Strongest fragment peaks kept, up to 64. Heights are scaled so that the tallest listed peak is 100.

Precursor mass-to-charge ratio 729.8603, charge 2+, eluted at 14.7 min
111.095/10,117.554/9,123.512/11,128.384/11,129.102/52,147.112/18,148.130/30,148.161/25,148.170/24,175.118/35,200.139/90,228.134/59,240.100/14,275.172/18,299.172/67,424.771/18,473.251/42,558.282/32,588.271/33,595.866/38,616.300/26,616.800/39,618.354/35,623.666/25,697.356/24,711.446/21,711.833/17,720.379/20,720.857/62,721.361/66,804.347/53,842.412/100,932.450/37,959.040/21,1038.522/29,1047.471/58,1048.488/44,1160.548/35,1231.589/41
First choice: NIALDKTDDSNPR
How sure: firm
Modified residues: none
Formula: C59H99N19O24
Calculated monoisotopic mass: 1457.7110 Da
Error: -3.4 ppm
Intensity explained: 53%
Bond coverage: 8 of 12
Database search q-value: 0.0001
From protein: WD repeat-containing protein 70 (WDR70, Q9NW82)
Location: 591-603
Species: Homo sapiens
Observed mass: 1457.706 Da
Residues the ladder does not order: N1-I2, T7-D8, S10-P12
Peak assignments:
mz,ion
175.118,y1
473.251,y4
588.271,y5
804.347,y7
932.450,y8
1047.471,y9
1160.548,y10
1231.589,y11
616.300,y11++
228.134,b2
299.172,b3
200.139,a2
720.857,parent-H2O++
721.361,parent-NH3++
616.800,y11++ 13C

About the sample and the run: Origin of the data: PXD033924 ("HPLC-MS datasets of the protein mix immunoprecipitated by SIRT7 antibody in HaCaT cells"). The sample originates from Homo sapiens. The sample: strain: HaCaT; material: keratinocyte cell lysate; medium: DMEM with 10% fetal bovine serum. Proteins were digested with trypsin. Instrument and fragmentation method: Orbitrap Fusion, HCD.